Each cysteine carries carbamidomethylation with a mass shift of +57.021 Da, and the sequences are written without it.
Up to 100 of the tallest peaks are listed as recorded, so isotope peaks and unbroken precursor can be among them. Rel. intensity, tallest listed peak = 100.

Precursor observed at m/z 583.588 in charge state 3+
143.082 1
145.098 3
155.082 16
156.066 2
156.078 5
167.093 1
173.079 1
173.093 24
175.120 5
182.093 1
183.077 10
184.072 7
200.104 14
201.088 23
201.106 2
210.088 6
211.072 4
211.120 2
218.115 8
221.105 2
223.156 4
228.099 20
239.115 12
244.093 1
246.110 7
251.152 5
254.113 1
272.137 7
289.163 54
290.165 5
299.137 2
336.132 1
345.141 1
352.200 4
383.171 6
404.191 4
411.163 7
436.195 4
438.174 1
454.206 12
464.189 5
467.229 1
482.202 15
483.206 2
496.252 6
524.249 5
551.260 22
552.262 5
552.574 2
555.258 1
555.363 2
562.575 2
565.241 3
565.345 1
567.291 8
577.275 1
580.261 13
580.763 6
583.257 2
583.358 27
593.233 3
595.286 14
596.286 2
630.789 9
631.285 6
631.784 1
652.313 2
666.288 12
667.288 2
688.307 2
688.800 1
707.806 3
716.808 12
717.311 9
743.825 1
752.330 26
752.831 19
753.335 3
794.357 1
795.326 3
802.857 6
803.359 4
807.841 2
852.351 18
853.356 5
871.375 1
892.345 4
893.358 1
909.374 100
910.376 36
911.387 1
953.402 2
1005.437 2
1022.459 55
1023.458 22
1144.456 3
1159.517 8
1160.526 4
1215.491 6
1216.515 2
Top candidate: no peptide assigned
Measured neutral mass: 1747.742 Da

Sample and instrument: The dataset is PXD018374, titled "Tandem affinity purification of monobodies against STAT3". Sample species: Homo sapiens. Spectra were acquired on Q Exactive.